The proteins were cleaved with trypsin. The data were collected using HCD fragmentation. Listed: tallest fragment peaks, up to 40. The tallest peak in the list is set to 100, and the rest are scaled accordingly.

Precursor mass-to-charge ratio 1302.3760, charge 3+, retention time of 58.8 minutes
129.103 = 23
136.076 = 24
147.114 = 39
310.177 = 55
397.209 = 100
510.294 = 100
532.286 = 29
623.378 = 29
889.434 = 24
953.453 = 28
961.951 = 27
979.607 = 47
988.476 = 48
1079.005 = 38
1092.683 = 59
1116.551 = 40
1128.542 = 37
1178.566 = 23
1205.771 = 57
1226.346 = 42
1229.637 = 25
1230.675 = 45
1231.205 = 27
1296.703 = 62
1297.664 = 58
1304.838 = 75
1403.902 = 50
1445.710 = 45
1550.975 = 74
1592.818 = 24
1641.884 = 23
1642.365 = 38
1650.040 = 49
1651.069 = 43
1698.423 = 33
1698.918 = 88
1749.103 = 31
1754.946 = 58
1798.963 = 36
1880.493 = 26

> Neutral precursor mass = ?
3904.106 Da = 3 × (m/z − 1.00728).

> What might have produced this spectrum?
* VEFRPMEVQLTDFENSAYVVFVVLLTRVILSYK (99%)

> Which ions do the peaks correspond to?
m/z 510.294: y4
m/z 397.209: y3
m/z 1698.918: b29^2 iso1
m/z 1304.838: y11
m/z 1550.975: y13
m/z 1296.703: precursor-NH3^3
m/z 1092.683: y9
m/z 1754.946: b30^2
m/z 1205.771: y10
m/z 310.177: y2
m/z 1403.902: y12
m/z 1650.040: y14
m/z 979.607: y8
m/z 1445.710: b12
m/z 1116.551: b9
m/z 147.114: y1
m/z 1079.005: b18^2
m/z 1128.542: b19^2
m/z 1698.423: b29^2
m/z 1749.103: y15
m/z 532.286: b4
m/z 623.378: y5
m/z 953.453: b16-NH3^2
m/z 961.951: b16^2
m/z 1229.637: b10
m/z 136.076: Imm-Y
m/z 889.434: b7
m/z 129.103: y1-H2O
m/z 1641.884: b28^2

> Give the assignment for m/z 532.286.
The ion at m/z 532.286 is b4, corresponding to the first 4 residues (VEFR), charge 1+.

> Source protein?
Glutamate--cysteine ligase catalytic subunit (GCLC, P48506), residues 424 to 456.